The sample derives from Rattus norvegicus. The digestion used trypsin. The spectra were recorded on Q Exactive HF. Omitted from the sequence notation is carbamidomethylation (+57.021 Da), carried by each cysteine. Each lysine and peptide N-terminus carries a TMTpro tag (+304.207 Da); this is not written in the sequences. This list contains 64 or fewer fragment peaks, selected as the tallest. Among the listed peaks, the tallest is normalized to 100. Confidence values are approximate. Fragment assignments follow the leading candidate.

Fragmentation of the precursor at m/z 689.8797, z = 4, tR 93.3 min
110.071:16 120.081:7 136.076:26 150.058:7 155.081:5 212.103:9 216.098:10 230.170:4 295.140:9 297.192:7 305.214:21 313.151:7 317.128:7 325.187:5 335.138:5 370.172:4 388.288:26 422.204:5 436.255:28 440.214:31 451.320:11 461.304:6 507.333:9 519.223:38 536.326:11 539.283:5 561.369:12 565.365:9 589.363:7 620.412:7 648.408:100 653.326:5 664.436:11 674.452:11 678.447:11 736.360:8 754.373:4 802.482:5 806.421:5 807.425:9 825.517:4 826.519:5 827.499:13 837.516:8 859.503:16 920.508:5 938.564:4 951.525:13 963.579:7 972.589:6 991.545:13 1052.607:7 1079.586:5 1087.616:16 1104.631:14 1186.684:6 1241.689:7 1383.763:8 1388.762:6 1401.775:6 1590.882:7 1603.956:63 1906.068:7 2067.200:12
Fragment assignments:
- 136.076: imm. Y
- 150.058: y1
- 212.103: internal PGG
- 295.140: internal PSQ-H2O
- 305.214: intact tag
- 313.151: internal PSQ
- 317.128: y3-H2O
- 325.187: internal IPGG
- 335.138: y3
- 370.172: internal PSQG
- 436.255: b1
- 440.214: internal PGGID
- 507.333: a2
- 519.223: y5
- 539.283: internal PGGIDV
- 620.412: a3
- 648.408: b3
- 674.452: internal LQK
- 802.482: b5
- 837.516: internal YLQK
- 859.503: b6
- 951.525: y6
- 972.589: b7
- 1079.586: y7
- 1087.616: b8
- 1186.684: b9
- 1383.763: b11-H2O
- 1401.775: b11
Proposed peptide: MVIPGGIDVNTYLQKPSQGM
Conf.: 99%
Mods: only the fixed ones | Molecular formula: C110[13C]14H204N26[15N]4O35S2 | Share of listed intensity explained: 53% | Cleavages seen: 13 of 19 | Organism: Rattus norvegicus | Residues the ladder does not order: V2-I3, P4-G5, N10-T11, Y12-L13, P16-S17, Q18-G19